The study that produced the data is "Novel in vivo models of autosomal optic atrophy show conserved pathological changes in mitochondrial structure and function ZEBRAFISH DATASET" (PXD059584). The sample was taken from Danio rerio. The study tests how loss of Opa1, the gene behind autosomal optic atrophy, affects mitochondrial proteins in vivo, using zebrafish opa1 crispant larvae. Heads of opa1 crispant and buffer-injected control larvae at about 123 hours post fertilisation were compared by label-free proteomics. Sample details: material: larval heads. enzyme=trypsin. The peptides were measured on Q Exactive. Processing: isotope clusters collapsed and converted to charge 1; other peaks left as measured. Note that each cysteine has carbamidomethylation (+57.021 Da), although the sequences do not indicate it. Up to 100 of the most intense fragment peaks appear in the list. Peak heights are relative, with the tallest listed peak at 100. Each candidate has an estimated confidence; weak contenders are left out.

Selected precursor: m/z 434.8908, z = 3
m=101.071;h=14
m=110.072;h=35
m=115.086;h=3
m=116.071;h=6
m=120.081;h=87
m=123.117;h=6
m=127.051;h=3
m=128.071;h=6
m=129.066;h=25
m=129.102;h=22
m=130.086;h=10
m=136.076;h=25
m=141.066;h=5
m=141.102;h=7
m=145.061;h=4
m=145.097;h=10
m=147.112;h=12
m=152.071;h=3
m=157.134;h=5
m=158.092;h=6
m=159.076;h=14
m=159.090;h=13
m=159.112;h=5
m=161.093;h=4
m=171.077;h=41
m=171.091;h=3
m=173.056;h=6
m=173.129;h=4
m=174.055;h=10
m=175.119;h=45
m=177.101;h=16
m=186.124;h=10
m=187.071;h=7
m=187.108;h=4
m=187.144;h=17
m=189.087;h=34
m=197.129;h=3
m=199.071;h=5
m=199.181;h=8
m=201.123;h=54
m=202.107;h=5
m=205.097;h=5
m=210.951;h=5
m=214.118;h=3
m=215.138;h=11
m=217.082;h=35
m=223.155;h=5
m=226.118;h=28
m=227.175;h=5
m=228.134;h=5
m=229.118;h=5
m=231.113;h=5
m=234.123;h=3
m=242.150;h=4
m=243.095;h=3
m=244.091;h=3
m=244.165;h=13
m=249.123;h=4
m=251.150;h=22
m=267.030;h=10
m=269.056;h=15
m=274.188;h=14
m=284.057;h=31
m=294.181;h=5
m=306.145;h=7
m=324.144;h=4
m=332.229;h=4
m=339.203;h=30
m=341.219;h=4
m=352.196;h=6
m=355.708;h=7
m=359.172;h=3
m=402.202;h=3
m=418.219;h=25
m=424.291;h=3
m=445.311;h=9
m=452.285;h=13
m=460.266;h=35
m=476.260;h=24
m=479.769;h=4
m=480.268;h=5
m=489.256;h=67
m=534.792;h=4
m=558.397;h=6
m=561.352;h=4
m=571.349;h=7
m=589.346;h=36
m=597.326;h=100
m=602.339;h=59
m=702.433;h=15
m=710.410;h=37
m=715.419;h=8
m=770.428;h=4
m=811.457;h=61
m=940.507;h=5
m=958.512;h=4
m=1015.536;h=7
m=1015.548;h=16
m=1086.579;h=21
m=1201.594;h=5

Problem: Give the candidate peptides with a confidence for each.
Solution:
1) TDAGFTLHWVR (prob. 99%)

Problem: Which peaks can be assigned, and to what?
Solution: 110.072 imm H, 120.081 imm F, 158.092 y1-NH3, 159.090 imm W, 175.119 y1, 189.087 a2, 199.071 b2-H2O, 217.082 b2, 244.091 internal DAG, 274.188 y2, 306.145 internal GFT, 352.196 internal TLH, 355.708 y5^2, 460.266 y3, 479.769 y7^2, 534.792 y9-H2O^2, 597.326 y4, 710.410 y5, 811.457 y6, 940.507 y7-H2O, 1015.548 y8, 1086.579 y9

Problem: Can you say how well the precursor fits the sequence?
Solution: Theoretical m/z = 434.8912, thus error = -0.8 ppm.

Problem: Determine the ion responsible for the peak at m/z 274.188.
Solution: The identity of the m/z 274.188 peak is y2: the last 2 residues (VR), charge 1+.